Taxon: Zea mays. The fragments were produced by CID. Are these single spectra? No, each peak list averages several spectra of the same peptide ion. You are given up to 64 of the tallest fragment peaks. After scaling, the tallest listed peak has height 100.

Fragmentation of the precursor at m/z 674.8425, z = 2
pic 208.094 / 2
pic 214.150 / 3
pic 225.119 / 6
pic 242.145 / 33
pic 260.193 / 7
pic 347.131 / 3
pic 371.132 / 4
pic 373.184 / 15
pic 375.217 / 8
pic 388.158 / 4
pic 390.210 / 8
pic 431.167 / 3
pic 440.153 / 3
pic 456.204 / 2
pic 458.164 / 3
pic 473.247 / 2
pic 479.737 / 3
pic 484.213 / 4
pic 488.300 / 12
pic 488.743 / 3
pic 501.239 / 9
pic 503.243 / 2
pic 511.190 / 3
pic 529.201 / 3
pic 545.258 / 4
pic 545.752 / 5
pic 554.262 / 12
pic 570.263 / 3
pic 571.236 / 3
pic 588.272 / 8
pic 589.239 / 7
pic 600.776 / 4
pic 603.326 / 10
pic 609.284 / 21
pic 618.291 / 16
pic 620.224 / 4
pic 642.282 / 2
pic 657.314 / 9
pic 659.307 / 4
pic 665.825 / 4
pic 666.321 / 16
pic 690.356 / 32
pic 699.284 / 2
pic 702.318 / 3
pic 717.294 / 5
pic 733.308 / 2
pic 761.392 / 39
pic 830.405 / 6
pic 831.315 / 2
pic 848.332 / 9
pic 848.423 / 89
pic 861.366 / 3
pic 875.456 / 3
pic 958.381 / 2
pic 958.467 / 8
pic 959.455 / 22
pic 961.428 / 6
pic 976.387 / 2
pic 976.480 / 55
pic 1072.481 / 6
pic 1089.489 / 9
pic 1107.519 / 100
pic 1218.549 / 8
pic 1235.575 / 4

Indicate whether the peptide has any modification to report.
Nope.

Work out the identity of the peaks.
y2 = 260.193, y3 = 375.217, y4 = 488.300, y5 = 603.326, y6 = 690.356, y7 = 761.392, y8 = 848.423, y9 = 976.480, y9^2 = 488.743, y10 = 1107.519, y10^2 = 554.262, y11 = 1235.575, y11^2 = 618.291, b2 = 242.145, b3 = 373.184, b4 = 501.239, b5 = 588.272, b6 = 659.307, b8 = 861.366, y8-H2O = 830.405, y9-H2O = 958.467, y9-NH3 = 959.455, y9-H2O^2 = 479.737, y10-H2O^2 = 545.258, y10-NH3^2 = 545.752, y11-NH3 = 1218.549, y11-H2O^2 = 609.284, b2-NH3 = 225.119, b4-NH3 = 484.213, b5-H2O = 570.263, b6-NH3 = 642.282, a2 = 214.150, a4 = 473.247, parent-H2O^2 = 665.825, parent-NH3^2 = 666.321, internal-MQS = 347.131, internal-QMQ = 388.158, internal-SDLD = 431.167

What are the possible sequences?
LQMQSASDLDLK
Estimated confidence: 0.99

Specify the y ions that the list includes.
y2, y3, y4, y5, y6, y7, y8, y9, y10 and y11.

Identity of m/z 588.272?
mz=588.272; ion=b5; description=the first 5 residues (LQMQS), charge 1+

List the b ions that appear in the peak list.
b2, b3, b4, b5, b6 and b8.

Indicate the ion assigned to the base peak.
Peak at m/z 1107.519, assigned y10: the last 10 residues (MQSASDLDLK), charge 1+.